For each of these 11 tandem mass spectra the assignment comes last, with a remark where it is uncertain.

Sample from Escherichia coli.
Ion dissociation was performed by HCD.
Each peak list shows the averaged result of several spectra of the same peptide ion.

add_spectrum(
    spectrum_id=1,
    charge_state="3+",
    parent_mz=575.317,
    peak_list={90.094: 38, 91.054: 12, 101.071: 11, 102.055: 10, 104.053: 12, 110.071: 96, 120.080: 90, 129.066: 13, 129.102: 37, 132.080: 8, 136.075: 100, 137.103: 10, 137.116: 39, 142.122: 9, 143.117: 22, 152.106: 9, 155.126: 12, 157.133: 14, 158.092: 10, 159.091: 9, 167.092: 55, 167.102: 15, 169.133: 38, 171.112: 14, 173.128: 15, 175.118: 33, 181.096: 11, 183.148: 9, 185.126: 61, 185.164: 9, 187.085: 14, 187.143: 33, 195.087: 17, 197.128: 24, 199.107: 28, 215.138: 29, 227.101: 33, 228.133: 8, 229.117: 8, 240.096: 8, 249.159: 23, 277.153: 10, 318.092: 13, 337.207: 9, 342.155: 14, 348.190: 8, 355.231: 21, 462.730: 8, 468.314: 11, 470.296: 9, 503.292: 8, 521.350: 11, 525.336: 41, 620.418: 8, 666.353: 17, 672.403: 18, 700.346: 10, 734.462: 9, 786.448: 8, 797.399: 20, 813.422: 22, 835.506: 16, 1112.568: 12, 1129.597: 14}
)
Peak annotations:
185.126: y1
521.350: y4
620.418: y5
734.462: y6
835.506: y7
215.138: b2
197.128: b2-H2O
187.143: a2
104.053: immonium M
Possible peptides:
1) LTLMSDDLTNVTVK[+8.0142]R[+10.0083] (0.90)
Molecular formula: C60[13C]12H128N14[15N]6O25S
Bonds covered: 6 of 14

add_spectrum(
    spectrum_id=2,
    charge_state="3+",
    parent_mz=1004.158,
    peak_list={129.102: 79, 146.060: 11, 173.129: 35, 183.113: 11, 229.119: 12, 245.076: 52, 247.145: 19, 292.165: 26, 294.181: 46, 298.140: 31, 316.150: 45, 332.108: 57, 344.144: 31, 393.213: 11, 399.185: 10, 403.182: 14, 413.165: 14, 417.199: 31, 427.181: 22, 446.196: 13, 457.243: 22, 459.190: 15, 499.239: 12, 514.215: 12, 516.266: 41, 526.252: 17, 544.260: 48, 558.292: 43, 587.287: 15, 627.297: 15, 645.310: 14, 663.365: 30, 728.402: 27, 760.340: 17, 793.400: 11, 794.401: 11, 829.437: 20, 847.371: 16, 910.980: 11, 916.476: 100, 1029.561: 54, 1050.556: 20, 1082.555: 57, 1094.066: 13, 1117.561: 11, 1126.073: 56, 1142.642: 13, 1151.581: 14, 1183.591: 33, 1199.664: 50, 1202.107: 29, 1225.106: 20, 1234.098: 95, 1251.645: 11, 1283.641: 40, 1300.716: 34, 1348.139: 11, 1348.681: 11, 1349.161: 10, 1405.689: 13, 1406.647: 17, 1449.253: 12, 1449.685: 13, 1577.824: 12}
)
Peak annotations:
294.181: y2
457.243: y3
558.292: y4
728.402: y6
829.437: y7
916.476: y8
1029.561: y9
1142.642: y10
1199.664: y11
1300.716: y12
1577.824: y14
910.980: y16 2+
1082.555: y19 2+
1126.073: y20 2+
1183.591: y21 2+
1234.098: y22 2+
1283.641: y23 2+
1348.139: y24 2+
1405.689: y25 2+
316.150: b3
544.260: b5
645.310: b6
760.340: b7
847.371: b8
1050.556: y19-CH4SO 2+
1094.066: y20-CH4SO 2+
1117.561: y20-NH3 2+
1151.581: y21-CH4SO 2+
1202.107: y22-CH4SO 2+
1225.106: y22-H2O 2+
1251.645: y23-CH4SO 2+
183.113: b2-H2O
298.140: b3-H2O
427.181: b4-H2O
526.252: b5-H2O
627.297: b6-H2O
173.129: a2
516.266: a5
229.119: internal EV
245.076: internal DE
292.165: internal YK
332.108: internal SDE
344.144: internal DEV
393.213: internal TYK
403.182: internal VTDS
459.190: internal PM[+15.9949]VD
587.287: internal PM[+15.9949]VDK
Possible peptides:
1) LSDEVTDSPM[+15.9949]VDKSW[+3.9949]TGLISTGITYKF (0.98)
Molecular formula: C133H208N30O47S
Bonds covered: 19 of 26

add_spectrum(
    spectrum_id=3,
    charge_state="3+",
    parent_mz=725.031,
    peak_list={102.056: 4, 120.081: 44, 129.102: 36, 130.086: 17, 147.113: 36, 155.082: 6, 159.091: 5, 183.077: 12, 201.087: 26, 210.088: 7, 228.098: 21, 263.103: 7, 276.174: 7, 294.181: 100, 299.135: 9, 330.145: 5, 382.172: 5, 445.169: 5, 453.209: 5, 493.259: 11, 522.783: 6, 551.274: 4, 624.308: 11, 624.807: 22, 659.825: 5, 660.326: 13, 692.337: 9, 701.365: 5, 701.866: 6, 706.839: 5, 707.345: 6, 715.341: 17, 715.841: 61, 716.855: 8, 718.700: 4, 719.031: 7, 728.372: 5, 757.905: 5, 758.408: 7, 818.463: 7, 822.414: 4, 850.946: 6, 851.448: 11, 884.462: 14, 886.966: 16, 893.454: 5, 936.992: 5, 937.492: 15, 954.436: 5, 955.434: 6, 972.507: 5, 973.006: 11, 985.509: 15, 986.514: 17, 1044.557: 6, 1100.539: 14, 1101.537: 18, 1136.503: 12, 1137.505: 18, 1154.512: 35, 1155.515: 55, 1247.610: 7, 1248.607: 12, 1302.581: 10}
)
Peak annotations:
147.113: y1
818.463: y7
1044.557: y9
522.783: y9 2+
701.365: y12 2+
757.905: y13 2+
129.102: y1-H2O
130.086: y1-NH3
719.031: prec-H2O 3+
102.056: immonium E
159.091: immonium W
701.866: y12 2+ 13C
758.408: y13 2+ 13C
Possible peptides:
1) ANATAW[+43.9898]LKDNPETAKEIEK (0.90)
Molecular formula: C94H149N25O34
Bonds covered: 5 of 18

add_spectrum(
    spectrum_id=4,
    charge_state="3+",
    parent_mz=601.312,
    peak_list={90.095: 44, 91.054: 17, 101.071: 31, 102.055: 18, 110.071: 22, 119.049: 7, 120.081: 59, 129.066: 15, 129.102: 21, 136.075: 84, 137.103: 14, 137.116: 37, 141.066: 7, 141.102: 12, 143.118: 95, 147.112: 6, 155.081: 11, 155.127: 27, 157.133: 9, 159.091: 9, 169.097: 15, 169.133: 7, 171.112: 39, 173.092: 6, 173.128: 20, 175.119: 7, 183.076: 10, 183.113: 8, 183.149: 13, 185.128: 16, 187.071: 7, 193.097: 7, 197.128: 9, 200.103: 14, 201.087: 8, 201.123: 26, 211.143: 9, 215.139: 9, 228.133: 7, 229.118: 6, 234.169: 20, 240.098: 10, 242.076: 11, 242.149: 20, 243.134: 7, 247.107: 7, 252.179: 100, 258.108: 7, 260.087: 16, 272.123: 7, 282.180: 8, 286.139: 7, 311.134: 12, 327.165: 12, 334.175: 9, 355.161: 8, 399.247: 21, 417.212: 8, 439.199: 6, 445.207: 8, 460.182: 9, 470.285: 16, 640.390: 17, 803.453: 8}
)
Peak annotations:
155.127: y1
252.179: y2
399.247: y3
470.285: y4
640.390: y6
803.453: y7
171.112: b2
228.133: b3
137.116: y1-H2O
234.169: y2-H2O
143.118: a2
157.133: internal IA-CO
173.092: internal EA-CO
173.128: internal SL-CO
183.076: internal EA-H2O
183.113: internal SL-H2O
185.128: internal IA
200.103: internal AQ
201.087: internal EA
201.123: internal SL
215.139: internal LE-CO
242.076: internal GDS-H2O
242.149: internal GIA
243.134: internal LE
260.087: internal GDS
272.123: internal VGD
334.175: internal YGI
101.071: immonium Q
102.055: immonium E
120.081: immonium F
136.075: immonium Y
Possible peptides:
1) AVGDSLEAQQYGIAFPK[+8.0142] (0.99)
Molecular formula: C75[13C]6H124N18[15N]2O26
Bonds covered: 8 of 16

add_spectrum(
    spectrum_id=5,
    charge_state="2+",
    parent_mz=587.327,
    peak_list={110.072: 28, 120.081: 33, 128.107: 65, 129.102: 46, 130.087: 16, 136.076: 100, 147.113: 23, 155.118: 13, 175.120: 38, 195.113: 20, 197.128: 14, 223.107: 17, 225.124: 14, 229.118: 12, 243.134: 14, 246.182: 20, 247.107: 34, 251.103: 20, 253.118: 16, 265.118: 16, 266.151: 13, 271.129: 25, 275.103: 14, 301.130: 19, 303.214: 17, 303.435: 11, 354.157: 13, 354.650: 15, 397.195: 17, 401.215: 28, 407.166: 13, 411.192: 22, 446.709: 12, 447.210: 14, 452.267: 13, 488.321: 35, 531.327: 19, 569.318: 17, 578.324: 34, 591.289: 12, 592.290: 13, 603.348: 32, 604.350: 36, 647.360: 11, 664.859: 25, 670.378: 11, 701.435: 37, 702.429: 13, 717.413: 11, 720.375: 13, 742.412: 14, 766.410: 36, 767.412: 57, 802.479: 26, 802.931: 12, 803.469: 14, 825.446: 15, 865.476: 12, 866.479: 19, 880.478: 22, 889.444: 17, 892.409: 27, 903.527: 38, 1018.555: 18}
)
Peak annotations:
147.113: y1
303.214: y2
531.327: y4
701.435: y6
802.479: y7
903.527: y8
452.267: y8 2+
1018.555: y9
271.129: b2
129.102: y1-H2O
130.087: y1-NH3
401.215: y3-NH3
253.118: b2-H2O
128.107: a1
243.134: a2
578.324: prec-H2O 2+
702.429: y6 13C
803.469: y7 13C
Possible peptides:
1) [+42.0106]-LDTTGLIDRK (0.99)
Molecular formula: C50H88N14O18
Bonds covered: 7 of 9

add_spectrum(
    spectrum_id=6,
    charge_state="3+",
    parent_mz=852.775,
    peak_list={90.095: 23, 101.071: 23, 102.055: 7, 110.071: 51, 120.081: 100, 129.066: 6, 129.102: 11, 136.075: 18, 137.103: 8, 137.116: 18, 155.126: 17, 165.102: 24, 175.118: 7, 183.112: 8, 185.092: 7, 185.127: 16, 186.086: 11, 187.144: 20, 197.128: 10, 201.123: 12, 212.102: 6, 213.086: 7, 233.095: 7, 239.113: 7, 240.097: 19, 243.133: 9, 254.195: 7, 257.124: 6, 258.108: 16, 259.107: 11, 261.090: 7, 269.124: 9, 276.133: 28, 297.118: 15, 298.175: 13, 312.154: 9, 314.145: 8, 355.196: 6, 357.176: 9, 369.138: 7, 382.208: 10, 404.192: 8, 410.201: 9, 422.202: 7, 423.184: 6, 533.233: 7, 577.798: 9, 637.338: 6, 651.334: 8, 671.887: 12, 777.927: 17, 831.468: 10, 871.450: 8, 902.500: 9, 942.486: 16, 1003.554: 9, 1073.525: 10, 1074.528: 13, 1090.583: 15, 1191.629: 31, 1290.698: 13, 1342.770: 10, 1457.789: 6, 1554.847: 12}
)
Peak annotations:
276.133: b2
404.192: b3
533.233: b4
1003.554: y19-H2O 2+
259.107: b2-NH3
1073.525: b20-NH3 2+
357.176: internal QEV
101.071: immonium Q
102.055: immonium E
110.071: immonium H
120.081: immonium F
Possible peptides:
1) FQQEVTITAPN[+0.9840]GLHTR[+0.9840]PAAQFVK[+0.9840] (0.50)
2) FQQEVTITAPNGLHTR[+0.9840]PAAQ[+0.9840]FVK[+0.9840] (0.10)
These differ only in where the modification sits.

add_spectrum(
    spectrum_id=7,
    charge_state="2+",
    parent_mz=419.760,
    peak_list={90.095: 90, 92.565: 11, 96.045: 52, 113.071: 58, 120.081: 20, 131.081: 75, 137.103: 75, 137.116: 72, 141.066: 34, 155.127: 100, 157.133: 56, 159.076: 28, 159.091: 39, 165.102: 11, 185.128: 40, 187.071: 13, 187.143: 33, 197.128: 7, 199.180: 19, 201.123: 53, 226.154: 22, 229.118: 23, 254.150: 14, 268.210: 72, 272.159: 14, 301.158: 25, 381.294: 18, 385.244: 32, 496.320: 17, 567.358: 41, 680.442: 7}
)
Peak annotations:
155.127: y1
268.210: y2
381.294: y3
496.320: y4
567.358: y5
680.442: y6
159.076: b2
272.159: b3
137.116: y1-H2O
141.066: b2-H2O
254.150: b3-H2O
131.081: a2
Possible peptides:
1) GTLADILK[+8.0142] (0.99)
Molecular formula: C31[13C]6H67N7[15N]2O12
Bonds covered: 6 of 7

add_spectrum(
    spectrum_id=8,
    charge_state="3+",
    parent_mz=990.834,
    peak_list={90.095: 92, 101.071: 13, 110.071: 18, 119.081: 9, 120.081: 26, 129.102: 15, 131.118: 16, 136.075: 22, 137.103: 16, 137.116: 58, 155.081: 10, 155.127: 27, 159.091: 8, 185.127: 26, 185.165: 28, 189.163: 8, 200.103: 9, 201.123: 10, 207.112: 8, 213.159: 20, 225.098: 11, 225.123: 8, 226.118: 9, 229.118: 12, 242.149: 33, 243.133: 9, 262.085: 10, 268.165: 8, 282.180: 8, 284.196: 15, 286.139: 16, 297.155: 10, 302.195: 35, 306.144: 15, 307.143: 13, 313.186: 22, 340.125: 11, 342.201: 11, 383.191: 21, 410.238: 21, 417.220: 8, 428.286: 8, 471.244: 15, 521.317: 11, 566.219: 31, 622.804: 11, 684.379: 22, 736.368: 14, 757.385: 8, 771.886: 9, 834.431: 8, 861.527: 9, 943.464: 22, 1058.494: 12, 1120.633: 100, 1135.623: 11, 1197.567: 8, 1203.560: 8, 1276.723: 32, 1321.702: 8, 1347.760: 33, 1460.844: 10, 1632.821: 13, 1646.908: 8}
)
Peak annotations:
185.127: y1
410.238: y3
757.385: y6
943.464: y7
1058.494: y8
1632.821: y13
242.149: b2
313.186: b3
225.123: b2-NH3
282.180: internal ALP
306.144: internal AYA
340.125: internal SHD
566.219: internal PESHD
101.071: immonium Q
110.071: immonium H
120.081: immonium F
136.075: immonium Y
159.091: immonium W
Possible peptides:
1) LQAYALPESHDIPQNK[+8.0142]VDWAFEPQR[+10.0083] (0.90)
Molecular formula: C122[13C]12H198N30[15N]6O40
Bonds covered: 8 of 24

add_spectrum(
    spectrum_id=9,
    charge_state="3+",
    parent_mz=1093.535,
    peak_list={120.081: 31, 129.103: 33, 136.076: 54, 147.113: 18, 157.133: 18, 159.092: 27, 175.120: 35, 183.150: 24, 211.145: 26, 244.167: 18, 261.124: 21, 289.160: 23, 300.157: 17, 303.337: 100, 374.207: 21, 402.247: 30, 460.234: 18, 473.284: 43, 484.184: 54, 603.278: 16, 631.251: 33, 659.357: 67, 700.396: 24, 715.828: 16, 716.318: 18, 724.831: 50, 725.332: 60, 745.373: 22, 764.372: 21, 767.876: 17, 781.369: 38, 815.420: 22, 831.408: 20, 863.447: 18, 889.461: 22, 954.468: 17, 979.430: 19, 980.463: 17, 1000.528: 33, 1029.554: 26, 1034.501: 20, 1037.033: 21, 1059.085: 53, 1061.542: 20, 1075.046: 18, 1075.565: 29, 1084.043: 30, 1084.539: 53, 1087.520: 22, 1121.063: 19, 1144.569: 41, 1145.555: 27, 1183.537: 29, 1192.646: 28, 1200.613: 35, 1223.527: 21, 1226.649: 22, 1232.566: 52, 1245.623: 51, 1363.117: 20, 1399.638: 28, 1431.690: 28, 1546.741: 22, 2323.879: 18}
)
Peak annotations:
175.120: y1
289.160: y2
402.247: y3
473.284: y4
659.357: y5
1029.554: y8
1144.569: y9
1245.623: y10
1431.690: y11
1546.741: y12
1037.033: y18 2+
980.463: b7
725.332: b12 2+
831.408: b14 2+
716.318: b12-H2O 2+
1087.520: prec-H2O 3+
120.081: immonium F
136.076: immonium Y
159.092: immonium W
1145.555: y9 13C
Possible peptides:
1) [+71.0371]-EHFFGKYPETAALVADWTDEQIWALNR (0.99)
Molecular formula: C152H216N38O44
Bonds covered: 14 of 26

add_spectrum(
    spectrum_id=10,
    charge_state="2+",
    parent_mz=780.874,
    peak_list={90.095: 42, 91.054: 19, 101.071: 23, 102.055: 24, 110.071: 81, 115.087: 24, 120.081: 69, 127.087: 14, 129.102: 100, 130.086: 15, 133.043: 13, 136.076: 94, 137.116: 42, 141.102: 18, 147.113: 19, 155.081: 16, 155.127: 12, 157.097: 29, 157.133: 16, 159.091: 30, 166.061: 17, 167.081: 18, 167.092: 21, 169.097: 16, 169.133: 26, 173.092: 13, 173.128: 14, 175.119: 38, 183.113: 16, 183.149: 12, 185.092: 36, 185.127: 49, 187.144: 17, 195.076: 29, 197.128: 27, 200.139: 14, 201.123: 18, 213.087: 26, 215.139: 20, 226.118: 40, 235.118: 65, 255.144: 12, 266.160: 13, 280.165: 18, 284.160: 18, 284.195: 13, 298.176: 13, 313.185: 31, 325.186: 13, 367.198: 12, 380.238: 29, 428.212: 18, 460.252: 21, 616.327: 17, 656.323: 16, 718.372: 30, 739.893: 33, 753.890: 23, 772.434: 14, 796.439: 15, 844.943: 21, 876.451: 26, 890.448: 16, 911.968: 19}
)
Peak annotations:
185.127: y1
313.185: y3
428.212: y4
656.323: y6
185.092: b2
284.160: b3
167.081: b2-H2O
367.198: b4-H2O
157.097: a2
102.055: immonium E
136.076: immonium Y
Possible peptides:
1) SPVTLEYDLDDAGR[+10.0083] (0.90)
Molecular formula: C60[13C]6H103N13[15N]4O26
Bonds covered: 6 of 13

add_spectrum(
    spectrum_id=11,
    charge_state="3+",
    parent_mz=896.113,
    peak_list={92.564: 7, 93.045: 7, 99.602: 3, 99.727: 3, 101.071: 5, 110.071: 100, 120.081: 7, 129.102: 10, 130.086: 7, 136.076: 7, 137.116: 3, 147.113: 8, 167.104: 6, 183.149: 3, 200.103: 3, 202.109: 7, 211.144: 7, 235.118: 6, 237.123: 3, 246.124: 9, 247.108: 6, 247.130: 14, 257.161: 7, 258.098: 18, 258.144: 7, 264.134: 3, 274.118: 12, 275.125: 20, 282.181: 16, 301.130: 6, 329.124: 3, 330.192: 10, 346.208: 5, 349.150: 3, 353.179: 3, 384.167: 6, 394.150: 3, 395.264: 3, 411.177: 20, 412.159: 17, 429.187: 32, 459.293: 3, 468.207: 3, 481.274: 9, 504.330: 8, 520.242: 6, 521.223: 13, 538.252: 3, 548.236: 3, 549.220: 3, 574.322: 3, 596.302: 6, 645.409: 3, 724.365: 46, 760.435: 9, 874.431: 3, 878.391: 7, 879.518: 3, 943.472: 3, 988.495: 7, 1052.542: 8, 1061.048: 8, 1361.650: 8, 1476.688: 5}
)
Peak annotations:
147.113: y1
346.208: y3
459.293: y4
596.302: y5
1361.650: y11
1476.688: y12
1061.048: y18 2+
429.187: b3
988.495: b16 2+
129.102: y1-H2O
130.086: y1-NH3
257.161: y2-H2O
258.144: y2-NH3
1052.542: y18-NH3 2+
274.118: b2-H2O
411.177: b3-H2O
412.159: b3-NH3
548.236: b4-H2O
549.220: b4-NH3
943.472: b8-NH3
101.071: a1
264.134: a2
183.149: internal PL-CO
200.103: internal AQ
211.144: internal PL
235.118: internal HP
247.130: internal HH-CO
275.125: internal HH
282.181: internal PLA
301.130: internal YH
395.264: internal PLAI
645.409: internal PLAIHL
110.071: immonium H
120.081: immonium F
136.076: immonium Y
Possible peptides:
1) QYHHPLAIHLDHHTKFDDIAQK plus a sodium ion in place of a proton (+21.982 Da), site not determined (0.90)